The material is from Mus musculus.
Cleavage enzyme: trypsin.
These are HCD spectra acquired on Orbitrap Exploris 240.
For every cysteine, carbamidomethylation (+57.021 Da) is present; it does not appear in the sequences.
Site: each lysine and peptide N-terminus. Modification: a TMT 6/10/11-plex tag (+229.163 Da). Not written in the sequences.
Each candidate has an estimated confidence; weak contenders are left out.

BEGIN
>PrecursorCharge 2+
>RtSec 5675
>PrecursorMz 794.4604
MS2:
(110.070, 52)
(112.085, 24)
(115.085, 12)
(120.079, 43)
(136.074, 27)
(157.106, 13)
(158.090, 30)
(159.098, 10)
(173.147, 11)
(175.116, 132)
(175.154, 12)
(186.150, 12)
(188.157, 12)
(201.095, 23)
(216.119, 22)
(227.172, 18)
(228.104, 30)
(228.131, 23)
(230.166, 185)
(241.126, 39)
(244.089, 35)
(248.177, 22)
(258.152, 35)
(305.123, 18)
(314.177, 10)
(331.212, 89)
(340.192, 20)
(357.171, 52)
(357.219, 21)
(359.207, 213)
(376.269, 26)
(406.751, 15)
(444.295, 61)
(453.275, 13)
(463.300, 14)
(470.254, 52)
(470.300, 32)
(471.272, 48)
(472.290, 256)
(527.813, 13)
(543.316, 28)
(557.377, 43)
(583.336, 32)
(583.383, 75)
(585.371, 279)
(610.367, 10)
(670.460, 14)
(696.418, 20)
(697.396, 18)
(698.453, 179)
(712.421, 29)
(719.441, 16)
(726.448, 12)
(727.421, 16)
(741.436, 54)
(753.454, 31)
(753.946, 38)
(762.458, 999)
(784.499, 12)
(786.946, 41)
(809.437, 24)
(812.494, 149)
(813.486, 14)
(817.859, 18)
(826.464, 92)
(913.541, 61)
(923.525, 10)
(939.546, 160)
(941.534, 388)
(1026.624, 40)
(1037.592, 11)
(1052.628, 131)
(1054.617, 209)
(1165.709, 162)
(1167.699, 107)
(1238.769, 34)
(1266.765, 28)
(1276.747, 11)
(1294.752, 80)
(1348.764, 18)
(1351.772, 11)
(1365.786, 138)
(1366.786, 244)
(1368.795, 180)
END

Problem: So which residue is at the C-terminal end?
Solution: Arginine (R).

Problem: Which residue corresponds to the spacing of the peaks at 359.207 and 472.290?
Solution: A residue mass of 113.084, that of leucine or isoleucine (L/I), matches the observed gap of 113.083.

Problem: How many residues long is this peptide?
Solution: Number of residues: 11.

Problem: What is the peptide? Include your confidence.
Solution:
1. ELIINEILVM(+15.99)R (almost certain, 99%)

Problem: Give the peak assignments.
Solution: y(1)+ (175.12), b(1)+ (359.21), b(2)+ (472.29), b(3)+ (585.37), b(4)+ (698.45), b(5)+ (812.49), b(6)+ (941.53), b(7)+ (1054.62), b(8)+ (1167.70), b(9)+ (1266.77), y(1)-H2O+ (157.11), y(1)-NH3+ (158.09), y(2)-CH4SO+ (258.15), y(2)-NH3+ (305.12), y(3)-CH4SO+ (357.22), y(4)-CH4SO+ (470.30), y(5)-CH4SO+ (583.38), y(6)-CH4SO+ (712.42), y(7)-CH4SO+ (826.46), y(8)-CH4SO+ (939.55), y(9)-CH4SO+ (1052.63), y(10)-CH4SO+ (1165.71), b(6)-H2O+ (923.53), b(7)-NH3+ (1037.59), a(1)+ (331.21), a(2)+ (444.30), a(3)+ (557.38), a(4)+ (670.46), a(5)+ (784.50), a(6)+ (913.54), a(7)+ (1026.62), a(9)+ (1238.77), parent-CH4SO++ (762.46), int. INE (357.17), int. IINE (470.25), imm(R-NH3) (112.09), whole tag (230.17)

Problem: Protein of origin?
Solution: Serine/threonine-protein kinase PAK 1 (Pak1, O88643), residues 310 to 320 (not unique: other genes encoding it, 1).

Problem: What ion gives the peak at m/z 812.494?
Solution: The m/z 812.494 peak is b(5)+, meaning the first 5 residues (ELIIN), charge 1+.

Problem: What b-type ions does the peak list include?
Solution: b1, b2, b3, b4, b5, b6, b7, b8 and b9.